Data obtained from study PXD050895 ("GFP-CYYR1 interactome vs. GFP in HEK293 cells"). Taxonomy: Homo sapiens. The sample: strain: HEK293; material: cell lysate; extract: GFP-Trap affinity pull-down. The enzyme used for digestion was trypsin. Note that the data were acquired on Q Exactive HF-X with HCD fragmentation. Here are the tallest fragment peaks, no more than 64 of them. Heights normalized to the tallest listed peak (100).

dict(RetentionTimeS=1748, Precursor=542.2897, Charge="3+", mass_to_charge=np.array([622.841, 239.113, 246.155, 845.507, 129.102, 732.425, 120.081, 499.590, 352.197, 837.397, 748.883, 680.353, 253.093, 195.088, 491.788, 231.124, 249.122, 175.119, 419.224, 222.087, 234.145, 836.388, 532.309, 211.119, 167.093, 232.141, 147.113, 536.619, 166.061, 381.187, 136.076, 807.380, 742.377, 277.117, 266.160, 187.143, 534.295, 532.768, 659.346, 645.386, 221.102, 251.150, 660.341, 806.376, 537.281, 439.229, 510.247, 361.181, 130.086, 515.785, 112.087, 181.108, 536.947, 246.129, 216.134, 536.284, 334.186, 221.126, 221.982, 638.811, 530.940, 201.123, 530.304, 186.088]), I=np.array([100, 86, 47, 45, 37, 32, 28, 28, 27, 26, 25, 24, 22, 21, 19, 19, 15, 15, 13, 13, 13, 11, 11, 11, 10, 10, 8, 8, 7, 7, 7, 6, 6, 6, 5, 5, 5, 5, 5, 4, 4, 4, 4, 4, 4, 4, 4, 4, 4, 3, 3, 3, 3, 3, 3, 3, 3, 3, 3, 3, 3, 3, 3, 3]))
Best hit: KHDPLLREFQEGR
Confidence: 0.99
Chemical formula: C71H113N23O21
Monoisotopic mass: 1623.8481 Da
Bond coverage: 6 of 12
Source protein: Inositol polyphosphate 5-phosphatase K (INPP5K, Q9BT40)
Measured neutral mass: 1623.847 Da
Order not shown by the fragments: P4-Q10
Peak annotations: 112.087 (imm. R-NH3); 120.081 (imm. F); 175.119 (y1); 232.141 (y2); 266.160 (b2); 361.181 (y3); 381.187 (b3); 499.590 (y12+++); 536.284 (precursor-H2O+++); 536.619 (precursor-NH3+++); 622.841 (y10++); 680.353 (y11++); 748.883 (y12++)